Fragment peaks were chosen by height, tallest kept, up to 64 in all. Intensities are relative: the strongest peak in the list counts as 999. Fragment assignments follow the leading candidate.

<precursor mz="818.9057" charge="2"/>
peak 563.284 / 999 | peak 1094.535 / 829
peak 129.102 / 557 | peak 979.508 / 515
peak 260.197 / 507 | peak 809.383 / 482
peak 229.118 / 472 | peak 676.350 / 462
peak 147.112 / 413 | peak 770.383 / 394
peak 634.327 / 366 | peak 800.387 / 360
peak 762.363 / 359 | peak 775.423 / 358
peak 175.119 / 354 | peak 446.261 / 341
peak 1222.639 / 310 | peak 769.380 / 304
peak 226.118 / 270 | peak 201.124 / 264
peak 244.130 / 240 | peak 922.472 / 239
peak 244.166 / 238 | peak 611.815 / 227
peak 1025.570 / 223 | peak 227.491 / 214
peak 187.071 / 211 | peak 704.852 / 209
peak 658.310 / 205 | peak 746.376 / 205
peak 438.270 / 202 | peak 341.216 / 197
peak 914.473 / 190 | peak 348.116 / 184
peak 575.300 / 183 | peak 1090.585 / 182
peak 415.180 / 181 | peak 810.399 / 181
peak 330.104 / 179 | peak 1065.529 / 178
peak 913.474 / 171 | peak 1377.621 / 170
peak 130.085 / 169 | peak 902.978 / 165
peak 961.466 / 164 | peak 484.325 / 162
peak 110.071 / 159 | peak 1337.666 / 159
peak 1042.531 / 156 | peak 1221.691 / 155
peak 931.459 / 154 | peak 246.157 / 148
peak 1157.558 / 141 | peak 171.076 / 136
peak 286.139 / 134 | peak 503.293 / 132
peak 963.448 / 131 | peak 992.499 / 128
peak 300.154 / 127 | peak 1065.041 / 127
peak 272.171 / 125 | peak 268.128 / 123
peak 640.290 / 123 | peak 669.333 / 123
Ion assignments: 1094.535 -> y10; 129.102 -> y1-H2O; 979.508 -> y9; 260.197 -> y2; 229.118 -> b2; 676.350 -> y6; 147.112 -> y1; 762.363 -> y14++; 775.423 -> y7; 446.261 -> y4; 1222.639 -> y11; 201.124 -> a2; 244.130 -> int(DK); 922.472 -> y8; 611.815 -> y11++; 187.071 -> int(DA); 704.852 -> y13++; 658.310 -> b6; 575.300 -> y5; 415.180 -> b4; 810.399 -> precursor-NH3++; 1377.621 -> b13; 130.085 -> y1-NH3; 961.466 -> b9; 1337.666 -> y12; 300.154 -> b3; 640.290 -> b6-H2O; 669.333 -> y12++
Leading candidate: IDADKDGFVTEGELK, 99%
Mods: none
Formula: C71H113N17O27
Explained intensity: 50%
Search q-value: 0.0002
Protein: Calumenin (CALU, Q3T0K1)
Organism: Bos taurus
Measured neutral mass: 1635.797 Da

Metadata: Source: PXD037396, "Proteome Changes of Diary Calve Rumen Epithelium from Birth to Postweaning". Sample species: Bos taurus. Sample details: strain: Holstein; material: rumen epithelium. Proteolysis: trypsin. Recorded with HCD fragmentation (instrument: Q Exactive HF).